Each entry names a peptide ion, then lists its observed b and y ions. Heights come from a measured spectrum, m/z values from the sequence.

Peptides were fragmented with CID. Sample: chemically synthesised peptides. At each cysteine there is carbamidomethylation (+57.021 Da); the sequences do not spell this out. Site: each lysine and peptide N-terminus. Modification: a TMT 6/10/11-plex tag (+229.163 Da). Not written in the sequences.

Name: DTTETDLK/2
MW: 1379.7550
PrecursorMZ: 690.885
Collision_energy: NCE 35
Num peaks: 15
345.197 14 b1
376.276 19 y1
446.245 6 b2
468.266 1 y6²⁺
489.360 100 y2
547.292 5 b3
604.387 8 y3
676.335 23 b4
705.434 10 y4
777.383 5 b5
834.477 7 y5
892.410 96 b6
935.525 15 y6
1005.494 9 b7
1036.572 10 y7

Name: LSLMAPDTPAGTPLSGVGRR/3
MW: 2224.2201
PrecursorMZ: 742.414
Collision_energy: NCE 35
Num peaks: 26
343.254 5 b1
388.242 1 y3
430.286 5 b2
471.778 1 y9²⁺
500.288 2 y10²⁺
535.807 4 y11²⁺
543.370 11 b3
544.331 4 y5
584.333 13 y12²⁺
631.363 2 y6
634.857 100 y13²⁺
674.411 28 b4
692.371 6 y14²⁺
745.448 19 b5
776.416 5 y16²⁺
841.500 13 y8
842.501 11 b6
898.478 4 y18²⁺
942.548 20 y9
957.528 78 b7
999.569 3 y10
1026.062 8 b19²⁺
1058.575 8 b8
1167.659 1 y12
1268.707 1 y13
1384.734 1 b12

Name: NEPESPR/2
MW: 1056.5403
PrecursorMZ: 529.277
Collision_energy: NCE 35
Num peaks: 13
175.119 14 y1
244.627 1 y4²⁺
272.172 9 y2
344.213 14 b1
359.204 59 y3
473.256 100 b2
488.246 4 y4
570.308 1 b3
585.299 89 y5
699.351 84 b4
714.342 10 y6
786.383 41 b5
883.436 9 b6

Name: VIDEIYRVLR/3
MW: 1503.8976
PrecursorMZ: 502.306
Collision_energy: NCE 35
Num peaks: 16
175.119 8 y1
288.203 3 y2
329.239 6 b1
353.722 2 y5²⁺
387.271 8 y3
410.264 46 y6²⁺
442.323 6 b2
474.785 100 y7²⁺
532.298 2 y8²⁺
557.350 77 b3
559.824 11 b7²⁺
588.840 5 y9²⁺
609.358 10 b8²⁺
665.900 30 b9²⁺
686.392 36 b4
799.476 7 b5

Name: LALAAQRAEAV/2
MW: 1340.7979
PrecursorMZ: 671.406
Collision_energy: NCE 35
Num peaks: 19
273.156 1 y5²⁺
343.254 27 b1
414.291 27 b2
464.764 2 y9²⁺
477.308 19 b7²⁺
500.283 3 y10²⁺
512.827 9 b8²⁺
527.375 29 b3
545.304 4 y5
577.348 100 b9²⁺
598.413 46 b4
612.867 61 b10²⁺
744.400 16 y7
797.508 11 b6
815.437 29 y8
928.521 25 y9
999.558 48 y10
1024.646 2 b8
1153.689 2 b9

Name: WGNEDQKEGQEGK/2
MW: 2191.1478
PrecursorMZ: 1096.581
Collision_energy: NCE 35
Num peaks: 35
376.276 3 y1
416.250 7 b1
433.297 17 y2
473.271 2 b2
562.340 6 y3
587.314 6 b3
658.854 1 b7²⁺
681.393 20 y8²⁺
690.398 3 y4
716.357 13 b4
723.375 4 b8²⁺
738.907 6 y9²⁺
747.420 35 y5
751.886 1 b9²⁺
803.428 2 y10²⁺
815.915 6 b10²⁺
831.383 100 b5
860.449 3 y11²⁺
876.462 14 y6
880.436 17 b11²⁺
888.960 18 y12²⁺
908.947 4 b12²⁺
959.442 7 b6
1233.720 8 y7
1316.700 12 b7
1361.779 47 y8
1445.743 25 b8
1476.806 10 y9
1502.764 3 b9
1605.848 3 y10
1630.823 7 b10
1719.891 2 y11
1759.865 16 b11
1776.913 8 y12
1816.887 2 b12

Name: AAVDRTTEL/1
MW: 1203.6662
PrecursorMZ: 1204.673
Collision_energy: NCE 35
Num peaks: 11
372.244 5 b2
471.313 10 b3
586.340 39 b4
619.341 93 y5
734.368 4 y6
742.441 18 b5
833.436 2 y7
843.489 5 b6
904.473 6 y8
944.536 10 b7
1073.579 100 b8

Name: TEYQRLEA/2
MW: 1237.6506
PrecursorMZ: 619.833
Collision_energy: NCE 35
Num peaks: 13
331.218 7 b1
332.182 2 y3
390.206 2 y6²⁺
454.727 56 y7²⁺
460.260 41 b2
488.283 9 y4
510.787 13 b6²⁺
575.309 100 b7²⁺
623.324 13 b3
751.382 18 b4
779.405 34 y6
907.484 1 b5
908.447 15 y7